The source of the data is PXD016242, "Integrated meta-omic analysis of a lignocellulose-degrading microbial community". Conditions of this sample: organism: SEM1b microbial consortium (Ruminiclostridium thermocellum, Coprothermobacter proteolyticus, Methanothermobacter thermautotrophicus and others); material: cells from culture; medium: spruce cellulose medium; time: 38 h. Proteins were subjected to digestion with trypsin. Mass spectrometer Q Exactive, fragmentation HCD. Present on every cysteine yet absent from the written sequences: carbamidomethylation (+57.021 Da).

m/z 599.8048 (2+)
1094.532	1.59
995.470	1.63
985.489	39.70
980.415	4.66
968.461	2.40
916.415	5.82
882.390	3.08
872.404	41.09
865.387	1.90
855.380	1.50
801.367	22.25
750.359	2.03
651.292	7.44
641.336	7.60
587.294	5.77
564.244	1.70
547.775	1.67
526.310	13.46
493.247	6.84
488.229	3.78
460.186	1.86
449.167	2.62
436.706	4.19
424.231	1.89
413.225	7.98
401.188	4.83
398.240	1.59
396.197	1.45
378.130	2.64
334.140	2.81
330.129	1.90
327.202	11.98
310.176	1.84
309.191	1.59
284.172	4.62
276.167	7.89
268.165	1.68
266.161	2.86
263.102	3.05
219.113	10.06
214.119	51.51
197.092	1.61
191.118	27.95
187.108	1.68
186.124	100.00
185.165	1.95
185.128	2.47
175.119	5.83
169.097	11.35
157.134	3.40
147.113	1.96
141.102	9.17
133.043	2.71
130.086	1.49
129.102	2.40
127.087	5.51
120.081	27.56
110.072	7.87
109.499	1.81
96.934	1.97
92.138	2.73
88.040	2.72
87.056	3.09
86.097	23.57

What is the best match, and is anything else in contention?
NVLACDIHTR
Posterior probability: 99%

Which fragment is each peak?
175.119 (y1), 276.167 (y2), 413.225 (y3), 526.310 (y4), 641.336 (y5), 801.367 (y6), 401.188 (y6 2+), 872.404 (y7), 436.706 (y7 2+), 985.489 (y8), 493.247 (y8 2+), 214.119 (b2), 327.202 (b3), 398.240 (b4), 396.197 (y3-NH3), 855.380 (y7-NH3), 968.461 (y8-NH3), 197.092 (b2-NH3), 309.191 (b3-H2O), 310.176 (b3-NH3), 87.056 (a1), 186.124 (a2), 157.134 (internal LA-CO), 185.128 (internal LA), 460.186 (internal LACD), 86.097 (L/I immonium), 88.040 (D immonium), 110.072 (H immonium), 133.043 (C(cam) immonium)

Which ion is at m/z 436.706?
The ion y7 2+ accounts for m/z 436.706: the last 7 residues (ACDIHTR), charge 2+.

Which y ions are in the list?
y1, y2, y3, y4, y5, y6, y7 and y8.

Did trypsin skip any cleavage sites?
None.

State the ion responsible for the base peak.
At m/z 186.124: a2, corresponding to the first 2 residues (NV), charge 1+, minus CO.